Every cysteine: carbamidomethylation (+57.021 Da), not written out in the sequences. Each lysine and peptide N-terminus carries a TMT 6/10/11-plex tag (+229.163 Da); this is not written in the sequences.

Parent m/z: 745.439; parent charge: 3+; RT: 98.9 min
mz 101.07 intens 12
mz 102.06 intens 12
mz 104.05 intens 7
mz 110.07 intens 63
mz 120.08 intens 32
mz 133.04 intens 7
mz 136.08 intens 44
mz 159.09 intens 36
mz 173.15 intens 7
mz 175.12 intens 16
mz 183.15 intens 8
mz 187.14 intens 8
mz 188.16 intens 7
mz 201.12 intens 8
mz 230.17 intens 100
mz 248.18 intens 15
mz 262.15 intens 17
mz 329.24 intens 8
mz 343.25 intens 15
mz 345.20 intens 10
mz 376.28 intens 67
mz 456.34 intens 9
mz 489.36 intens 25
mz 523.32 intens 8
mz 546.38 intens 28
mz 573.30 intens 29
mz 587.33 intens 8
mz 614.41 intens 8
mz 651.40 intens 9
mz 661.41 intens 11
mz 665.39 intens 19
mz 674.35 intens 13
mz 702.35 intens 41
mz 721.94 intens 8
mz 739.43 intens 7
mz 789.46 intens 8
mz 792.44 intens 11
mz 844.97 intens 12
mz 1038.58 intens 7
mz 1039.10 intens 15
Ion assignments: Q immonium at 101.07, E immonium at 102.06, M immonium at 104.05, cleaved tag at 230.17, y1 at 376.28, y2 at 489.36, b5 2+ at 523.32, y3 at 546.38, b3 at 587.33, y4 at 661.41, b8 2+ at 665.39, b9 2+ at 721.94, precursor-H2O 3+ at 739.43, y5 at 792.44, b11 2+ at 844.97
Ranked matches: {"EIDKTVGQLMDGLK": 0.98}
Mods: only the fixed ones
Formula: C90[13C]12H175N20[15N]3O29S
Matched intensity: 43%
Protein's organism: Canis lupus
Measured neutral mass: 2233.295 Da
Order taken from the database: E1-D3, K4-T5, V6-Q8

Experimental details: Source organism: Canis lupus familiaris. The sample: material: cerebrospinal fluid. Proteolysis was carried out with trypsin. Data acquired on Q Exactive Plus.